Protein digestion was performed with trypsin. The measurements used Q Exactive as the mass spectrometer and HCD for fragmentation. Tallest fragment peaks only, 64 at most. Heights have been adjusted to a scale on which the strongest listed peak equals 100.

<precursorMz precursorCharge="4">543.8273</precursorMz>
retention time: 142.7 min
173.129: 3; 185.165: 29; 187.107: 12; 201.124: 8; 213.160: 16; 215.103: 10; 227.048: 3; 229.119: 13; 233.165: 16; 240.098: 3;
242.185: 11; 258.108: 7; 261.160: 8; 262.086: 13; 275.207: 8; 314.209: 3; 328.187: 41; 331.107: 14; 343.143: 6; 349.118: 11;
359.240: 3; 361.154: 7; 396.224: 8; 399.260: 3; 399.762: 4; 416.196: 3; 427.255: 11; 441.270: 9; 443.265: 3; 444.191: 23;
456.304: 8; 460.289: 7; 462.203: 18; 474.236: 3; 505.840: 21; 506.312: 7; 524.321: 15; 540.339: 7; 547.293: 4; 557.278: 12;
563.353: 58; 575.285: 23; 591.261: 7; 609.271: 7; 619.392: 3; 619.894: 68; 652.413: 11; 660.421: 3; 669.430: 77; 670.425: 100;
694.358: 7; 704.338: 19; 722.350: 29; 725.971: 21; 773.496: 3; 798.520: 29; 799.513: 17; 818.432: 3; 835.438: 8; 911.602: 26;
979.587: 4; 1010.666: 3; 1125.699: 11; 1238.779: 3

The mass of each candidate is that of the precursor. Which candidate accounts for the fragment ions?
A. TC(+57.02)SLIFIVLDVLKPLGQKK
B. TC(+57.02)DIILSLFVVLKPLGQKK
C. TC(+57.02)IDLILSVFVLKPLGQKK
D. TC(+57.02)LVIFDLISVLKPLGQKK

Candidate A.

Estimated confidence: high
Matched peaks: 275.21 (y2) | 460.29 (y4) | 670.43 (y6) | 798.52 (y7) | 399.76 (y7++) | 911.60 (y8) | 456.30 (y8++) | 1010.67 (y9) | 505.84 (y9++) | 1125.70 (y10) | 563.35 (y10++) | 1238.78 (y11) | 619.89 (y11++) | 669.43 (y12++) | 725.97 (y13++) | 799.51 (y14++) | 262.09 (b2) | 349.12 (b3) | 462.20 (b4) | 575.29 (b5) | 722.35 (b6) | 835.44 (b7) | 443.27 (y4-NH3) | 660.42 (y12-H2O++) | 331.11 (b3-H2O) | 444.19 (b4-H2O) | 557.28 (b5-H2O) | 704.34 (b6-H2O) | 547.29 (a5) | 694.36 (a6) | 173.13 (internal SL-CO) | 185.17 (internal IV-CO) | 187.11 (internal DV-CO) | 201.12 (internal SL) | 213.16 (internal IV) | 215.10 (internal DV) | 229.12 (internal LD) | 233.17 (internal IF-CO) | 242.19 (internal LK) | 261.16 (internal IF) | 314.21 (internal SLI) | 328.19 (internal VLD) | 343.14 (internal C(+57.02)SL-H2O) | 361.15 (internal C(+57.02)SL) | 396.22 (internal PLGQ) | 427.26 (internal VLDV) | 441.27 (internal IVLD) | 474.24 (internal C(+57.02)SLI) | 524.32 (internal PLGQK)